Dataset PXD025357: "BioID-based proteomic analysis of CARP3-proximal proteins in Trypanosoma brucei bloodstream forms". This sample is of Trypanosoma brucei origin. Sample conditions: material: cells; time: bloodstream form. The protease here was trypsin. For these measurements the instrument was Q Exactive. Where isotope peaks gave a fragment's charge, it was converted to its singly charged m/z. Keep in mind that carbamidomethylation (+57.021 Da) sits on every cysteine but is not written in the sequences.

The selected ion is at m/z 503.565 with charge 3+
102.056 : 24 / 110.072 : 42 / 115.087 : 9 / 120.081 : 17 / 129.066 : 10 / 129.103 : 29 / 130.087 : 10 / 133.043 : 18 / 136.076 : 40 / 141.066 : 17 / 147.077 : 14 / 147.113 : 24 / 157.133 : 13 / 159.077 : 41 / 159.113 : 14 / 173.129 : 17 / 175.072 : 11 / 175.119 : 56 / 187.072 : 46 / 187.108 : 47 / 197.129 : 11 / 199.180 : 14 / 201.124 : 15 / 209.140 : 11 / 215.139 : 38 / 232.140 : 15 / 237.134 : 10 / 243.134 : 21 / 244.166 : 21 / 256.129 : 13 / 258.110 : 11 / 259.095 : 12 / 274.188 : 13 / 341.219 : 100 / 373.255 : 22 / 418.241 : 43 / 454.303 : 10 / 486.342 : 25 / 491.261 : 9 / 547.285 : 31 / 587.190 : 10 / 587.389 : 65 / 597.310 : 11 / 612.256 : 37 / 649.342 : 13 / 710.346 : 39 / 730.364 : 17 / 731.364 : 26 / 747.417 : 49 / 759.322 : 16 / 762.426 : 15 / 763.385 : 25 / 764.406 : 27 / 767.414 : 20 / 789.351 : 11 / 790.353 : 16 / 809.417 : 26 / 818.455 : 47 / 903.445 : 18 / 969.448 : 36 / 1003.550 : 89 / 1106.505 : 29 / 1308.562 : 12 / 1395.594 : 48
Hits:
1. LSSDHCVYESVGR: 0.99
Mods: only the fixed ones
Formula: C62H97N19O23S
Calculated mass: 1507.6725 Da
Intensity explained: 30%
Bonds covered: 10 of 12
Precursor neutral mass: 1507.673 Da
Order not fixed by the main ion series: S3-D4, S10-V11
Marked peaks:
immonium E	102.06
immonium H	110.07
immonium C(cam)	133.04
immonium Y	136.08
a2	173.13
y1	175.12
b2	201.12
y2	232.14
y4	418.24
y5	547.29
y6	710.35
y7	809.42
y8	969.45
y9	1106.51
y11	1308.56
y12	1395.59